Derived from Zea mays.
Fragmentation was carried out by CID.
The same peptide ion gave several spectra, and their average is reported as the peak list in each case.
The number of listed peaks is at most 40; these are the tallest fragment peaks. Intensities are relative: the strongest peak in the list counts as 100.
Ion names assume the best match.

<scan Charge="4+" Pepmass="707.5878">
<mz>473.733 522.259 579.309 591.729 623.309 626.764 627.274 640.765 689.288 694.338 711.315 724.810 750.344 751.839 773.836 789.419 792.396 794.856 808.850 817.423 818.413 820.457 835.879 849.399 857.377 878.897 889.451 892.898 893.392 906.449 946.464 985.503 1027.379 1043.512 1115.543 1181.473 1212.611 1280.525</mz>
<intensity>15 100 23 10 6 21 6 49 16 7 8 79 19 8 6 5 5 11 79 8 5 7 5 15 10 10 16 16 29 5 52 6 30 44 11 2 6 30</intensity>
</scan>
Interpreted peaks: 522.259 (y10^2) | 724.810 (b14^2) | 808.850 (b16^2) | 946.464 (y9) | 640.765 (b12^2) | 1043.512 (y10) | 1027.379 (b9) | 1280.525 (b12) | 893.392 (b18^2+i) | 579.309 (internal-PPVAVD) | 750.344 (y7) | 689.288 (b13^2) | 892.898 (b18^2) | 473.733 (y9^2) | 849.399 (y8) | 1115.543 (b23-18^2) | 857.377 (b17^2) | 1181.473 (b11)
Proposed peptides:
- AHDEGDHHQPGVPAPAPAPPVAVDTHAH - fairly high, 90%
Molecular formula: C123H179N39O39; Theoretical neutral mass: 2826.3222 Da; Share of listed intensity explained: 79%; Order not shown by the fragments: A1-Q9, P10-G11, P15-A16, A22-H28